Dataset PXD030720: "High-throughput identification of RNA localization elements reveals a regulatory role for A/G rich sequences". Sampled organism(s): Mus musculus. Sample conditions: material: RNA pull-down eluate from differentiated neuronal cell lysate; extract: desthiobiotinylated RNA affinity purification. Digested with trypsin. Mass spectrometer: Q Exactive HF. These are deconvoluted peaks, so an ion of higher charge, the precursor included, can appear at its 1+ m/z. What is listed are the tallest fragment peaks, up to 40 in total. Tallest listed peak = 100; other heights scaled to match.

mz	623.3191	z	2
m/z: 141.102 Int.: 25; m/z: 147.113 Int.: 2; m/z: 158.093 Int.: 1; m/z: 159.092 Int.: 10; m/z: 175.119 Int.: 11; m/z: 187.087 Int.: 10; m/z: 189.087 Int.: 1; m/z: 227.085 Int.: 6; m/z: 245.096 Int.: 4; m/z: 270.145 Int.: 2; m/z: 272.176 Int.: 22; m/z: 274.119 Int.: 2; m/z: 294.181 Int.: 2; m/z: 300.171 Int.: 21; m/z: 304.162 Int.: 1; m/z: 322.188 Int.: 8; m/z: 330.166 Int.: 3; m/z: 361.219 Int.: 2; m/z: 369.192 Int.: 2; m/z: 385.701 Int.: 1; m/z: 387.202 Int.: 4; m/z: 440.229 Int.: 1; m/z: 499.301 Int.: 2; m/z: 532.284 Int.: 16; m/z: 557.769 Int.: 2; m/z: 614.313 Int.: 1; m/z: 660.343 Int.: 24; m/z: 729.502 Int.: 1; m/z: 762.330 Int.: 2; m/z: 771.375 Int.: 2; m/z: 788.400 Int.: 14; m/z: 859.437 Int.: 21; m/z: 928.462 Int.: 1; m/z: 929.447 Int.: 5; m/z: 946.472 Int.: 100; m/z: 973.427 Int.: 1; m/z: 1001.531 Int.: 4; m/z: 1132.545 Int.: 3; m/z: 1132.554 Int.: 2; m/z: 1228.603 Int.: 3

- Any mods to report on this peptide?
  No, none to report.

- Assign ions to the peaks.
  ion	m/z
y1	175.119
y3	361.219
y5	532.284
y6	660.343
y7	788.400
y8	859.437
y9	946.472
y10	1132.554
b2	300.171
b3	387.202
b7	771.375
y1-NH3	158.093
y7-H2O^2+	385.701
y9-H2O	928.462
y9-NH3	929.447
y10-H2O^2+	557.769
b3-H2O	369.192
b4-H2O	440.229
a2	272.176
parent-H2O^2+	614.313
internal WS	274.119
immonium W	159.092

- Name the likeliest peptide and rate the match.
  LWSAQQGNSVR
Confidence: 99%

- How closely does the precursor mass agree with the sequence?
  With a calculated m/z of 623.3204, the error comes to -2.0 ppm.